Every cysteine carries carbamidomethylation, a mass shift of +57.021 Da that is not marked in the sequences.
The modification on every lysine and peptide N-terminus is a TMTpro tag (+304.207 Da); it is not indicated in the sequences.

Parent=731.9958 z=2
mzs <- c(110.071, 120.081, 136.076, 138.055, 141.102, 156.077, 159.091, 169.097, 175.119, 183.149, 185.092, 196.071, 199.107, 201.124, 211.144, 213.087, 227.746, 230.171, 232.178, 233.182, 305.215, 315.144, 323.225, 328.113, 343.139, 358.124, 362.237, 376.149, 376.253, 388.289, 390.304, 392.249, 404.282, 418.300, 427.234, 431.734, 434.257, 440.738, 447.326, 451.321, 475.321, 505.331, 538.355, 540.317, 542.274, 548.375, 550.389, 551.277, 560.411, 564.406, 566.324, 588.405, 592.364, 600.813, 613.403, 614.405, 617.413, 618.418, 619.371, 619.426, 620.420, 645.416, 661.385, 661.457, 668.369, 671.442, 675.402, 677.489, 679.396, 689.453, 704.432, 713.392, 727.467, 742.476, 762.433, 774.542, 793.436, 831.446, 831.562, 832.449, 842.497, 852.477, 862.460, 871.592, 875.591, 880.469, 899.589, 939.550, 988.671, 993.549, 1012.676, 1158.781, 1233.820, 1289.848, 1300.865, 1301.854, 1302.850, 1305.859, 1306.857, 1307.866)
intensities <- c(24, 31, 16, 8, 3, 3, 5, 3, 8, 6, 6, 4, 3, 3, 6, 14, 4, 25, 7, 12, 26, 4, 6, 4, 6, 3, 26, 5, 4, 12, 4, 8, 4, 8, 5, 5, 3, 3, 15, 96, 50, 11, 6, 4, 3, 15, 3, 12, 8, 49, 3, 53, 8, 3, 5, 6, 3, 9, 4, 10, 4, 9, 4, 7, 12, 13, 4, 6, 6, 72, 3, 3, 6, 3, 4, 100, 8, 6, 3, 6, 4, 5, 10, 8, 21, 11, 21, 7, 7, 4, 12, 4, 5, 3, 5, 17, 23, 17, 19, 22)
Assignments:
451.32,y1
564.41,y2
677.49,y3
774.54,y4
875.59,y5
988.67,y6
362.24,b1
475.32,b2
588.41,b3
689.45,b4
899.59,b6
1012.68,b7
671.44,b4-H2O
447.33,a2
560.41,a3
661.46,a4
871.59,a6
183.15,int(PI-CO)
199.11,int(TP)
211.14,int(PI)
305.22,whole tag
Candidates, best first:
1. GLLTPIIK, 99%
Chemical formula: C57[13C]14H125N11[15N]4O16; Theoretical neutral mass: 1461.9780 Da; Share of listed intensity explained: 50%; Bonds covered: 7 of 7; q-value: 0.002; Protein match: Pyruvate dehydrogenase protein X component, mitochondrial (PDHX, O00330); Species: Homo sapiens; Order not fixed by the main ion series: none

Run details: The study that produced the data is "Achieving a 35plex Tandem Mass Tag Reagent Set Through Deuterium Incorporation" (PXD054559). The sample originates from Homo sapiens. Sample conditions: material: cells. Protease for the digest: trypsin. Spectra were acquired by HCD fragmentation.